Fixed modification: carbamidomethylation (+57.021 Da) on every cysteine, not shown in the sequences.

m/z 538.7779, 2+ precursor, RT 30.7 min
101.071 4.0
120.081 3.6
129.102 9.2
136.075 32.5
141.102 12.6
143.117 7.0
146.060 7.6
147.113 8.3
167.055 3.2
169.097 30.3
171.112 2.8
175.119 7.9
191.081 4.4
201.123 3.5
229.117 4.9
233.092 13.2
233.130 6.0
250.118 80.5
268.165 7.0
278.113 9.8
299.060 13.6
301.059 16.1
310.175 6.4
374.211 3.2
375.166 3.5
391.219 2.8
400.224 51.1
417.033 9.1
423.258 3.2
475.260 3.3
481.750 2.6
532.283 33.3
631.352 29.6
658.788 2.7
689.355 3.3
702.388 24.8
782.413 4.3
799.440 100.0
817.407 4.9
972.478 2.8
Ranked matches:
#1 NYPAVGTAQR (confidence 99%)
Monoisotopic mass: 1075.5411 Da; Precursor error: +0.2 ppm; Backbone bonds with an ion: 8 of 9; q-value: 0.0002; Neutral mass: 1075.541 Da
Marked peaks: y8 at 799.440, a2 at 250.118, y8^2 at 400.224, y5 at 532.283, imm(Y) at 136.075, int PA at 169.097, y6 at 631.352, y7 at 702.388, int PA-28 at 141.102, b2 at 278.113, y1 at 175.119, int AV-28 at 143.117, int PAV at 268.165, y8-17 at 782.413, imm(Q) at 101.071, b3 at 375.166, y4 at 475.260, y3 at 374.211, y8-18^2 at 391.219, int AV at 171.112, y9^2 at 481.750

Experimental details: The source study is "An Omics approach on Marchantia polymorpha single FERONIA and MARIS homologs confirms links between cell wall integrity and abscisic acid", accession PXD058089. The sample was taken from Marchantia polymorpha. Conditions of this sample: run type: fraction series; material: thallus with rhizoids; pooled conditions: Tak-1, Tak-2, Mpfer-1, Mpmri-1; extract: strong cation exchange fractionation; fraction: SCX fraction 6. Proteins were proteolysed with trypsin. Data were collected with HCD fragmentation on Q Exactive Plus.